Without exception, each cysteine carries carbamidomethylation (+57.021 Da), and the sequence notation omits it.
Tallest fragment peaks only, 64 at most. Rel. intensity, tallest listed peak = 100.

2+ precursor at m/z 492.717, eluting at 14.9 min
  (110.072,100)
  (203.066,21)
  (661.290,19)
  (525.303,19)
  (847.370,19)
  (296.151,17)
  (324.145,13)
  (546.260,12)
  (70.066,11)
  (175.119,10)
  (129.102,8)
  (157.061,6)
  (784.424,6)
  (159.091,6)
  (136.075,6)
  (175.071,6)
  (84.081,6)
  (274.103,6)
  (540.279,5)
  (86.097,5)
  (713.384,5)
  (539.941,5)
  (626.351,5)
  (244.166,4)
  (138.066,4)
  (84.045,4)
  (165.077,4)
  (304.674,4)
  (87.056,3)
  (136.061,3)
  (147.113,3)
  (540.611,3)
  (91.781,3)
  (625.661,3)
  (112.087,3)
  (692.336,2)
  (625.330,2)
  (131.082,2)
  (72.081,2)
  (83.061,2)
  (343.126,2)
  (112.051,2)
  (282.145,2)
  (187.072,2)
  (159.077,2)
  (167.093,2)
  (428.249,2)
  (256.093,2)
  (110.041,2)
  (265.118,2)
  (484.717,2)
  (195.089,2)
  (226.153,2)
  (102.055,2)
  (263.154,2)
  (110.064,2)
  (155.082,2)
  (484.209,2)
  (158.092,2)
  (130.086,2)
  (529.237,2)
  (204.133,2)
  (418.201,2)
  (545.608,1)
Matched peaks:
175.119: y1
418.201: y3
546.260: y4
661.290: y5
847.370: y6
324.145: b2
158.092: y1-NH3
529.237: y4-NH3
296.151: a2
484.209: prec-NH3++
84.045: imm E-H2O
87.056: imm N
102.055: imm E
110.072: imm H
112.087: imm R-NH3
159.091: imm W
Call: HWDQNER (prob. 99%)
PTMs: none
Chemical formula: C41H57N15O14
Calculated monoisotopic mass: 983.4209 Da
Explained intensity: 52%
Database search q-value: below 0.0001
Protein's organism: Mus musculus
Observed mass: 983.419 Da
Residues the ladder does not order: N5-E6

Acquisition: The sample comes from Mus musculus. Sample details: material: retina; genotype: Pde6b rd10 homozygous; health: retinitis pigmentosa model; time: postnatal day 38; setting: dark rearing to postnatal day 28, then cyclic light rearing for 9 days; sex: female. Enzyme used for proteolysis: trypsin. Instrument: Q Exactive, HCD.